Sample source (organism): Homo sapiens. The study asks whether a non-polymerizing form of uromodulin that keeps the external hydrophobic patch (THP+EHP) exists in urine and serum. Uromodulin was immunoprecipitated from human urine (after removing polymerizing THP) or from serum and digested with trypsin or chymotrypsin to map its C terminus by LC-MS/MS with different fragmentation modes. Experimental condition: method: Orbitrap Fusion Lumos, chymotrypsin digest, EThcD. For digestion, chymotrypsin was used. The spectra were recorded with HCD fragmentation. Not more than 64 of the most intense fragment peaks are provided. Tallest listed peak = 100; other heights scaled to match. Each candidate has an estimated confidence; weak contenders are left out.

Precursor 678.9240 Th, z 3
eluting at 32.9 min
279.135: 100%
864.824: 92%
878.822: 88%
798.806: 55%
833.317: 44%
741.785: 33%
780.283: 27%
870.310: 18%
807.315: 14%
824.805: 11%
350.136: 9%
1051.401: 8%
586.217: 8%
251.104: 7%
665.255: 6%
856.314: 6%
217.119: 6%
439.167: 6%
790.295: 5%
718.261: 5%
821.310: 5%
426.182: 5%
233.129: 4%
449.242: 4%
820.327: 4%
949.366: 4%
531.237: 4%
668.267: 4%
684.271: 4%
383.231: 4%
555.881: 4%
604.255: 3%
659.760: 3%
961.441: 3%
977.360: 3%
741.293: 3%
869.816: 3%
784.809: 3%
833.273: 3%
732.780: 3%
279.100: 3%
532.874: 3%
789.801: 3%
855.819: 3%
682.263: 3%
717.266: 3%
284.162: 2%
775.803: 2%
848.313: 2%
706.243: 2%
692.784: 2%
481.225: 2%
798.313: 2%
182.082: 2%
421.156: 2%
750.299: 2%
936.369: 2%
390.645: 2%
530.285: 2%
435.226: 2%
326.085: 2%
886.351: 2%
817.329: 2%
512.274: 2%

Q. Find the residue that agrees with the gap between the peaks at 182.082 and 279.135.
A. The separation is 97.053, consistent with proline (P) at residue mass 97.053.

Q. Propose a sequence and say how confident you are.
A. {"DYDRDDVGDRC[+57.0215]DNC[+57.0215]PY": "firm, 99%"}

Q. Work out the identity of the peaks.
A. 279.135: y2 | 878.822: b14++ | 798.806: b13++ | 741.785: b12++ | 780.283: b6 | 870.310: b14-NH3++ | 1051.401: b9 | 251.104: a2 | 665.255: b5 | 439.167: y3 | 790.295: b13-NH3++ | 684.271: b11++ | 604.255: b10++ | 869.816: b14-H2O++ | 732.780: b12-H2O++ | 279.100: b2 | 789.801: b13-H2O++ | 182.082: y1 | 421.156: y3-H2O | 936.369: b8 | 390.645: b6++

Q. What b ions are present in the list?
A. b2, b5, b6, b8, b9, b10, b11, b12, b13 and b14.

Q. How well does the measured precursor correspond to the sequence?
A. theoretical_mz=678.9233; error=+1.1 ppm.

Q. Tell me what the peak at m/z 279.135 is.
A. The m/z 279.135 peak is y2, meaning the last 2 residues (PY), charge 1+.

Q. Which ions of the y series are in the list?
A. y1, y2 and y3.